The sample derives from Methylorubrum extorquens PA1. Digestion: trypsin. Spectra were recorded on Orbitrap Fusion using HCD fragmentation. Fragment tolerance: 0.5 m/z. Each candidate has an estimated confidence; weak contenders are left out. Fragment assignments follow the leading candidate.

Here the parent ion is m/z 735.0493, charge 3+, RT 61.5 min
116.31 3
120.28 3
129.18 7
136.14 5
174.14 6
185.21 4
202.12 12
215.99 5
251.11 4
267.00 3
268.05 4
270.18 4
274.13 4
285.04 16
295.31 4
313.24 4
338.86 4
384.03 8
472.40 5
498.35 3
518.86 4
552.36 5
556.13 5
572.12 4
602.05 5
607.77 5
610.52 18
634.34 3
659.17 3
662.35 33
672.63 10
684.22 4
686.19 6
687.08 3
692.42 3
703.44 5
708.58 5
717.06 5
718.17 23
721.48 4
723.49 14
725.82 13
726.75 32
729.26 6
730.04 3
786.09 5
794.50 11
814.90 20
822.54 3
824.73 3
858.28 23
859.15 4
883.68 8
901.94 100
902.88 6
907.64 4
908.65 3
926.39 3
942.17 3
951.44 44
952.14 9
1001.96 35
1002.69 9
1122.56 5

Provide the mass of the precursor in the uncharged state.
From (m/z − 1.00728) × 3 we get 2202.126 Da.

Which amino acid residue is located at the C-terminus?
Arginine (R)

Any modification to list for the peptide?
No modifications to list.

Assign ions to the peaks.
274.13,y2+
672.63,y11++
786.09,y13++
814.90,y14++
858.28,y15++
901.94,y16++
951.44,y17++
1001.96,y18++
202.12,b2+
285.04,b3-H2O+
174.14,a2+

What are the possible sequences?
{"NSTVSSGQVEILRDVQSEVR": "99%"}